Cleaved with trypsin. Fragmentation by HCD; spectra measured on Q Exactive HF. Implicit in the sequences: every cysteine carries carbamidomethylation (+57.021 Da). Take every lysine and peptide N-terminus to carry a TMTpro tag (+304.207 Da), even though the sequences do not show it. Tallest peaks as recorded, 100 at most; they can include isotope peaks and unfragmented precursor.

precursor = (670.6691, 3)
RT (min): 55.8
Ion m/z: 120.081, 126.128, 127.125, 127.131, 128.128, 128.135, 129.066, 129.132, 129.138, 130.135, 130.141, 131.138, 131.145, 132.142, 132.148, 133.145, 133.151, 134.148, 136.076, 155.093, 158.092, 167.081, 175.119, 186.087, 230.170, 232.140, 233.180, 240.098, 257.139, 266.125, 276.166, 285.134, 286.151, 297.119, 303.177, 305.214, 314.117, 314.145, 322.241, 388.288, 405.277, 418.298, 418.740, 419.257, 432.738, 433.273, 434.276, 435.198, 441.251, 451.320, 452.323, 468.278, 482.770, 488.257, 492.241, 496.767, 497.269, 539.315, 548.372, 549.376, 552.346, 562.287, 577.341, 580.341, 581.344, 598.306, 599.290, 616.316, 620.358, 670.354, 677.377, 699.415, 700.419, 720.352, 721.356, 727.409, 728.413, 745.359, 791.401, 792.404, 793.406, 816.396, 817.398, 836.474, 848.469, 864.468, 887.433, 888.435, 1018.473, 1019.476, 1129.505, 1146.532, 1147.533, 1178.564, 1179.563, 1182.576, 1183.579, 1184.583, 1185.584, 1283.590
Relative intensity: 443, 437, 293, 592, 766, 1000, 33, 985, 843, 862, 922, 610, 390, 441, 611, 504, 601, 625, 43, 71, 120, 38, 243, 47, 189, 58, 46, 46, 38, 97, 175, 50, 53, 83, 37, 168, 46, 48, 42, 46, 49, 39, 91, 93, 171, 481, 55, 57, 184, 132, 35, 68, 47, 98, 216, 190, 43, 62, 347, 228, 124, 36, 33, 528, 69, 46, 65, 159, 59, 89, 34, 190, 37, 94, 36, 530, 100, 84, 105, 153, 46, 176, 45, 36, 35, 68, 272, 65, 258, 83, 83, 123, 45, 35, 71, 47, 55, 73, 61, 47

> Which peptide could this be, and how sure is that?
QFFHQMAAEQGQAGR
Estimated probability: 99%
Close rivals: n/a

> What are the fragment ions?
175.119 -> y1, 232.140 -> y2, 303.177 -> y3, 488.257 -> y5, 616.316 -> y6, 745.359 -> y7, 816.396 -> y8, 887.433 -> y9, 1018.473 -> y10, 1146.532 -> y11, 1283.590 -> y12, 433.273 -> b1, 580.341 -> b2, 727.409 -> b3, 864.468 -> b4, 432.738 -> b4^2, 496.767 -> b5^2, 562.287 -> b6^2, 158.092 -> y1-NH3, 286.151 -> y3-NH3, 599.290 -> y6-NH3, 1129.505 -> y11-NH3, 405.277 -> a1, 552.346 -> a2, 699.415 -> a3, 836.474 -> a4, 129.066 -> int(AG), 186.087 -> int(QG), 257.139 -> int(FH-CO), 266.125 -> int(HQ), 285.134 -> int(FH), 314.145 -> int(QGQ), 120.081 -> immonium F, 305.214 -> whole tag, 126.128 -> reporter, 127.125 -> reporter, 127.131 -> reporter, 128.128 -> reporter, 128.135 -> reporter, 129.132 -> reporter, 129.138 -> reporter, 130.135 -> reporter, 130.141 -> reporter, 131.138 -> reporter, 131.145 -> reporter, 132.142 -> reporter, 132.148 -> reporter, 133.145 -> reporter, 133.151 -> reporter, 134.148 -> reporter, 434.276 -> b1 iso1, 497.269 -> b5^2 iso1, 581.344 -> b2 iso1, 700.419 -> a3 iso1, 728.413 -> b3 iso1, 817.398 -> y8 iso1, 888.435 -> y9 iso1, 1019.476 -> y10 iso1, 1147.533 -> y11 iso1